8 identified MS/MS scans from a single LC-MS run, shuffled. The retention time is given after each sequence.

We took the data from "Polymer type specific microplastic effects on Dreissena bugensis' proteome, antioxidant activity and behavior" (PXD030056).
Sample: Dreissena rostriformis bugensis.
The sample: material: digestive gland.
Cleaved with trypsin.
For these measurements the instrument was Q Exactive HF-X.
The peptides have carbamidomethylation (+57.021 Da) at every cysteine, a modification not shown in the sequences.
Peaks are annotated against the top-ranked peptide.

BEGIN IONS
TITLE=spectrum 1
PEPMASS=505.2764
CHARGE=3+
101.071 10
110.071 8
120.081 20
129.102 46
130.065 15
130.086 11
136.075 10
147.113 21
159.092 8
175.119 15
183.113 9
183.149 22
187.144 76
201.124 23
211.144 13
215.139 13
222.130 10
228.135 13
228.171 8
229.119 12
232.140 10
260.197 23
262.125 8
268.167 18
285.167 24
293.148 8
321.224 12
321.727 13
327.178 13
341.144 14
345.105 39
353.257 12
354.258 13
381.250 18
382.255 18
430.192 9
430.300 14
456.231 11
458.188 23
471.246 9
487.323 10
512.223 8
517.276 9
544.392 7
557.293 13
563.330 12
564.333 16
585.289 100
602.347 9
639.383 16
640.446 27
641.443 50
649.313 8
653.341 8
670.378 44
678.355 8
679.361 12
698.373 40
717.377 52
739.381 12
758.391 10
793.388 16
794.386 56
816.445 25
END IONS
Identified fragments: 147.113 -> y1+ +K, 260.197 -> y2+ +L, 187.144 -> y3++ +L, 487.323 -> y4+ +N, 602.347 -> y5+ +D, 717.377 -> y6+ +D, 816.445 -> y7+ +V, 679.361 -> y11++, 285.167 -> b2+ +RQ, 471.246 -> b3+ +W, 585.289 -> b4+ +N, 293.148 -> b4++, 698.373 -> b5+ +L, 129.102 -> y1-H2O+, 130.086 -> y1-NH3+, 557.293 -> a4+, 670.378 -> a5+, 345.105 -> int. DDN, 458.188 -> int. DDNL, 101.071 -> immonium Q, 159.092 -> immonium W
Top hit: RQWNLVDDNLLK (high, 99%)
RT (min): 92.7

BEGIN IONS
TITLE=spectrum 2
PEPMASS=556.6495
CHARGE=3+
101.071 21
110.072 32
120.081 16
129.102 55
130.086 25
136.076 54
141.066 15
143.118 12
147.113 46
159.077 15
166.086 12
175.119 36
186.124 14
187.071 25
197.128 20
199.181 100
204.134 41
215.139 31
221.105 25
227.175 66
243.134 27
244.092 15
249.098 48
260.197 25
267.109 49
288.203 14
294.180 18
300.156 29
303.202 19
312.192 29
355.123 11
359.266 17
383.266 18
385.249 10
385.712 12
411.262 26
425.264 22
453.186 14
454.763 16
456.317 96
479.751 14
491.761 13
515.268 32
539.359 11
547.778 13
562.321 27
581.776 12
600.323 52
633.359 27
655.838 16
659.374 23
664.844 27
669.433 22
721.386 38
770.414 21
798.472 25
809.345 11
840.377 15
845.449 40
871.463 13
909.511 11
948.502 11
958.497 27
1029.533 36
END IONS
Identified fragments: 175.119 -> y1+ +R, 288.203 -> y2+ +L, 425.264 -> y3+ +H, 562.321 -> y4+ +H, 633.359 -> y5+ +A, 770.414 -> y6+ +H, 385.712 -> y6++, 871.463 -> y7+ +T, 958.497 -> y8+ +S, 479.751 -> y8++, 1029.533 -> y9+ +A, 515.268 -> y9++, 600.323 -> y11++ +GI, 664.844 -> y12++ +E, 721.386 -> y13++ +L, 227.175 -> b2+ +LL, 655.838 -> y12-H2O++, 199.181 -> a2+, 300.156 -> int. LEG, 110.072 -> immonium H
Top hit: LLLEGIASTHAHHLR (high, 99%)
Apparently also in the isolation window: ADQENVPVLK (2+, m/z 556.80): 147.113 -> y1+, 187.071 -> b2+, 260.197 -> y2+, 359.266 -> y3+, 456.317 -> y4+, 669.433 -> y6+, 798.472 -> y7+
RT (min): 60.1

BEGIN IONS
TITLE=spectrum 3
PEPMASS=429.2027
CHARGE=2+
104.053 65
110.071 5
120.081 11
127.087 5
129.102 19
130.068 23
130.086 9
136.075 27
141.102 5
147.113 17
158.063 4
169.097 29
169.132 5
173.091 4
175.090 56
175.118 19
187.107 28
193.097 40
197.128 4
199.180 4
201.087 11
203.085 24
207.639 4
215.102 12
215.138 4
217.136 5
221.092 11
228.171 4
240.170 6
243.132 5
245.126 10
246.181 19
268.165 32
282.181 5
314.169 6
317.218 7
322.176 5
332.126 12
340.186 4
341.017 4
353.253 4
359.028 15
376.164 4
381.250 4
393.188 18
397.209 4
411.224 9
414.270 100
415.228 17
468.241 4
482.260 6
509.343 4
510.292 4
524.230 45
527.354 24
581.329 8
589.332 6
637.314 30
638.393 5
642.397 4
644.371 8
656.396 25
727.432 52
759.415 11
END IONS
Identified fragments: 175.118 -> y1+ +R, 393.188 -> y3+ +MS, 524.230 -> y4+ +M, 637.314 -> y5+ +I, 221.092 -> b2+ +GY, 245.126 -> y2-NH3+, 376.164 -> y3-NH3+, 203.085 -> b2-H2O+, 193.097 -> a2+, 104.053 -> immonium M, 136.075 -> immonium Y
Top hit: GYIMMSR (high, 98%)
Apparently also in the isolation window: MAEIPAVK (2+, m/z 429.74): 147.113 -> y1+, 246.181 -> y2+, 317.218 -> y3+, 332.126 -> b3+, 414.270 -> y4+, 527.354 -> y5+, 656.396 -> y6+, 727.432 -> y7+
RT (min): 62.6

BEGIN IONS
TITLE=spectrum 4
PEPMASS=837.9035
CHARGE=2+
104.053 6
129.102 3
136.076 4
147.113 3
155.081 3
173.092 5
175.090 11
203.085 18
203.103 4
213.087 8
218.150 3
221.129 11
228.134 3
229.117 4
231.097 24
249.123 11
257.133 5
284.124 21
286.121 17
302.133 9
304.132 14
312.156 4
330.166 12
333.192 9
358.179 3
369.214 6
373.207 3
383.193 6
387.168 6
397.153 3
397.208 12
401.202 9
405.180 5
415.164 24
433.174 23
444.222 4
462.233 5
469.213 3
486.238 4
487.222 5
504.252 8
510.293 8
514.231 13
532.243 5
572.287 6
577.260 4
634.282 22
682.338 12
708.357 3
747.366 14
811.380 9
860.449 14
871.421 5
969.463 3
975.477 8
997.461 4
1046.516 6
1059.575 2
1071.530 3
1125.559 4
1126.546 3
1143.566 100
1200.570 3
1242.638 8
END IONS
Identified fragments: 147.113 -> y1+ +K, 333.192 -> y2+ +W, 462.233 -> y3+ +E, 577.260 -> y4+ +D, 634.282 -> y5+ +G, 747.366 -> y6+ +L, 860.449 -> y7+ +I, 975.477 -> y8+ +D, 1046.516 -> y9+ +A, 1143.566 -> y10+ +P, 572.287 -> y10++, 1242.638 -> y11+ +V, 203.085 -> b2+ +MA, 304.132 -> b3+ +T, 433.174 -> b4+ +E, 532.243 -> b5+ +V, 129.102 -> y1-H2O+, 444.222 -> y3-H2O+, 1125.559 -> y10-H2O+, 1126.546 -> y10-NH3+, 286.121 -> b3-H2O+, 415.164 -> b4-H2O+, 514.231 -> b5-H2O+, 175.090 -> a2+, 405.180 -> a4+, 155.081 -> int. AT-H2O, 173.092 -> int. AT, 203.103 -> int. TE-CO, 213.087 -> int. TE-H2O, 229.117 -> int. EV, 231.097 -> int. TE, 284.124 -> int. PAD, 302.133 -> int. ATE, 312.156 -> int. TEV-H2O, 330.166 -> int. TEV, 383.193 -> int. VPAD, 397.208 -> int. EVPA, 401.202 -> int. ATEV, 510.293 -> int. PADIL, 104.053 -> immonium M
Top hit: MATEVPADILGDEWK (high, 99%)
Apparently also in the isolation window: TFVQESIYDEFVAK (2+, m/z 838.42): 218.150 -> y2+, 249.123 -> b2+, 708.357 -> y6+, 871.421 -> y7+, 1071.530 -> y9+, 1200.570 -> y10+
RT (min): 123.6

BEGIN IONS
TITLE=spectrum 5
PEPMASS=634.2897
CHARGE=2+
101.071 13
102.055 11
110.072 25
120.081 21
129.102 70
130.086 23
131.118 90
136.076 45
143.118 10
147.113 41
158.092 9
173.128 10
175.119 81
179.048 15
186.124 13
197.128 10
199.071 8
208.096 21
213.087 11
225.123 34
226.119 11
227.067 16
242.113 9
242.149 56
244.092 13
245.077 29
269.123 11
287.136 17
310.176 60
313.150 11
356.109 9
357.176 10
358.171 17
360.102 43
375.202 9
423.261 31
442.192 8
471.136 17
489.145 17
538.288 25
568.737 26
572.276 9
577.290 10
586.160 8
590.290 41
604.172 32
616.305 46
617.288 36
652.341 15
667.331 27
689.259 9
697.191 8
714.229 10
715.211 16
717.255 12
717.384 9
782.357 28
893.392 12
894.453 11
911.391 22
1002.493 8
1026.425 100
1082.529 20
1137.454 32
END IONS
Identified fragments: 147.113 -> y1+ +K, 310.176 -> y2+ +Y, 423.261 -> y3+ +L, 538.288 -> y4+ +D, 667.331 -> y5+ +E, 782.357 -> y6+ +D, 911.391 -> y7+ +E, 1026.425 -> y8+ +D, 242.149 -> b2+ +LQ, 357.176 -> b3+ +D, 129.102 -> y1-H2O+, 130.086 -> y1-NH3+, 893.392 -> y7-H2O+, 1137.454 -> y9-NH3+, 568.737 -> y9-H2O++, 225.123 -> b2-NH3+, 360.102 -> int. DED, 489.145 -> int. DEDE, 101.071 -> immonium Q, 102.055 -> immonium E, 136.076 -> immonium Y
Top hit: LQDEDEDLYK (high, 99%)
RT (min): 59.2

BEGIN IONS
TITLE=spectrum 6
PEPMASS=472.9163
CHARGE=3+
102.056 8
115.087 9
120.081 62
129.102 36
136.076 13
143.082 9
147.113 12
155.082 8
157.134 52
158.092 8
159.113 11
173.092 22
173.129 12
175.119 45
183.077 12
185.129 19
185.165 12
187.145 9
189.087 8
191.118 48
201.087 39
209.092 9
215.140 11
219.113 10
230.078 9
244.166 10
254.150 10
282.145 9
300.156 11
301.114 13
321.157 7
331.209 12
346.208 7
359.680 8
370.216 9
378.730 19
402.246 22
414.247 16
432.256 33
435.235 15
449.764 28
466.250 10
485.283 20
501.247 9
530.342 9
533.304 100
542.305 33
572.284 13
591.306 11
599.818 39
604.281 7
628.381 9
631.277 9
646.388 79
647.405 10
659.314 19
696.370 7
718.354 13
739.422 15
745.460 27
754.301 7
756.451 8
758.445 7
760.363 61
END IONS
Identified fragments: 175.119 -> y1+ +R, 756.451 -> y6+, 378.730 -> y6++, 414.247 -> y7++ +A, 449.764 -> y8++ +A, 485.283 -> y9++ +A, 542.305 -> y10++ +N, 599.818 -> y11++ +D, 219.113 -> b2+ +AF, 158.092 -> y1-NH3+, 739.422 -> y6-NH3+, 370.216 -> y6-NH3++, 533.304 -> y10-H2O++, 591.306 -> y11-NH3++, 191.118 -> a2+, 301.114 -> int. DNA, 120.081 -> immonium F
Top hit: AFDNAAAPSQLRR (high, 99%)
RT (min): 52.2

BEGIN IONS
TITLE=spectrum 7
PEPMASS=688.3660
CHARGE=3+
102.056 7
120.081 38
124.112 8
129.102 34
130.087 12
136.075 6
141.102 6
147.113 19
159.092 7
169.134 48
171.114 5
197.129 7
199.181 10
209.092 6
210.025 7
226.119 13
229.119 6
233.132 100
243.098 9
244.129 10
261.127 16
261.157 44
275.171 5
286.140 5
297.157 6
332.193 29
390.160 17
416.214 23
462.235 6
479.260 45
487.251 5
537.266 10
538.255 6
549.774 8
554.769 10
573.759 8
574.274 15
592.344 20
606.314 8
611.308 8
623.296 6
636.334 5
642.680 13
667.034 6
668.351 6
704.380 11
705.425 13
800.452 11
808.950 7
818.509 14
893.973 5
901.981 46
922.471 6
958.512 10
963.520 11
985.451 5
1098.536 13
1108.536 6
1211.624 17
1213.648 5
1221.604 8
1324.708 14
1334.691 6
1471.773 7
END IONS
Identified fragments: 147.113 -> y1+ +K, 261.157 -> y2+ +N, 332.193 -> y3+ +A, 479.260 -> y4+ +F, 592.344 -> y5+ +I, 705.425 -> y6+ +L, 818.509 -> y7+ +L, 808.950 -> y14++, 958.512 -> y17++ +LGE, 261.127 -> b2+ +M[+15.9949]L, 573.759 -> b10++, 623.296 -> b11++ +V, 1471.773 -> b13+ +LL, 901.981 -> b16++ +IFA, 129.102 -> y1-H2O+, 130.087 -> y1-NH3+, 244.129 -> y2-NH3+, 462.235 -> y4-NH3+, 800.452 -> y14-NH3++, 197.129 -> b2-CH4SO+, 233.132 -> a2+, 667.034 -> precursor-CH4SO+++, 171.114 -> int. LG, 286.140 -> int. DAV, 102.056 -> immonium E, 120.081 -> immonium F
Top hit: M[+15.9949]LGEDELRDAVLLIFANK (high, 99%)
RT (min): 169.8

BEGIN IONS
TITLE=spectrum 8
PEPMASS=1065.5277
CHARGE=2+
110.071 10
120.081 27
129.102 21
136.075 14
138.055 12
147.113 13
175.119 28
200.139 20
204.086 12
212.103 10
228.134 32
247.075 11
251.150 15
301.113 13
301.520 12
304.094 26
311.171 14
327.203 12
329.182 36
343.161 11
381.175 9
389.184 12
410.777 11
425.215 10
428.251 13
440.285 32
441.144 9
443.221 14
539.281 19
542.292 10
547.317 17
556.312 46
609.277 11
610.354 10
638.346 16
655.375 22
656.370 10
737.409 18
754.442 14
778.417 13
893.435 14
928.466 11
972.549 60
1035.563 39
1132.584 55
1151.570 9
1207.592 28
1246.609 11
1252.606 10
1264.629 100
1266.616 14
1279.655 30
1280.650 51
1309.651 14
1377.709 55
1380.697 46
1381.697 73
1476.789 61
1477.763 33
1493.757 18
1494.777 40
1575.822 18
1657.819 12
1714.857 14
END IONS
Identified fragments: 175.119 -> y1+ +R, 547.317 -> y5+, 972.549 -> y9+, 1132.584 -> y10+ +C, 1279.655 -> y11+ +F, 1380.697 -> y12+ +T, 1493.757 -> y13+ +L, 247.075 -> b2+ +MD, 304.094 -> b3+ +G, 228.134 -> int. GLG, 311.171 -> int. TNL-H2O, 329.182 -> int. TNL, 343.161 -> int. DGLG, 120.081 -> immonium F, 136.075 -> immonium Y, 1381.697 -> y12+ isotope
Top hit: MDGLGYLTFCPTNLGTTLR (fairly high, 90%)
RT (min): 147.5